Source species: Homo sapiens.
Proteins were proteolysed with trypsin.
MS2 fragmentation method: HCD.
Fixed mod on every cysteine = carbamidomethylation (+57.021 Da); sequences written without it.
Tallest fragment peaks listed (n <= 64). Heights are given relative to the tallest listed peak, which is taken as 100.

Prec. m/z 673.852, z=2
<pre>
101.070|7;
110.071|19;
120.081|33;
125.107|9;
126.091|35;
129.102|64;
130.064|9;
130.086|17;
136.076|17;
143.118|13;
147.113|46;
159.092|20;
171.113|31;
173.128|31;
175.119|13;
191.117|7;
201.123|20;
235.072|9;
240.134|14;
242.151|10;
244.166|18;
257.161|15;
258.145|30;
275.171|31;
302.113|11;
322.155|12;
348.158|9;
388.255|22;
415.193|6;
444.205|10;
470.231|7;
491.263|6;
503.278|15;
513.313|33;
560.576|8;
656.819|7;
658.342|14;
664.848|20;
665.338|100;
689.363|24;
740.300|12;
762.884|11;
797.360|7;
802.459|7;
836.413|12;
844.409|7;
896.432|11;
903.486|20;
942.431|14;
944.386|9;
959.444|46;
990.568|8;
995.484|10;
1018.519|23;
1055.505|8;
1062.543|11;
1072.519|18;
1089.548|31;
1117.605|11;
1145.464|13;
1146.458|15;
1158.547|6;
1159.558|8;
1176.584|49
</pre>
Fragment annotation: 147.113 = y1 +K, 275.171 = y2 +Q, 388.255 = y3 +I, 503.278 = y4 +D, 689.363 = y5 +W, 802.459 = y6 +L, 903.486 = y7 +T, 1018.519 = y8 +D, 1089.548 = y9 +A, 1176.584 = y10 +S, 171.113 = b1 +(ac)-K, 258.145 = b2 +S, 444.205 = b4 +AD, 658.342 = b6 +TL, 844.409 = b7 +W, 959.444 = b8 +D, 1072.519 = b9 +I, 129.102 = y1-H2O, 130.086 = y1-NH3, 257.161 = y2-H2O, 1159.558 = y10-NH3, 240.134 = b2-H2O, 942.431 = b8-NH3, 1055.505 = b9-NH3, 143.118 = a1, 664.848 = p-H2O++, 665.338 = p-NH3++, 242.151 = int(IQ), 302.113 = int(WD), 415.193 = int(LWD), 101.070 = imm. Q, 159.092 = imm. W
Top hit: (ac)-KSADTLWDIQK
Confidence: 99%
PTMs: acetylation on the N-terminus | Chemical formula: C60H95N15O20 | Calculated monoisotopic mass: 1345.6878 Da | Matched intensity: 63% | Protein: L-lactate dehydrogenase B chain (LDHB, P07195) | Residues: 319-329 | Species: Homo sapiens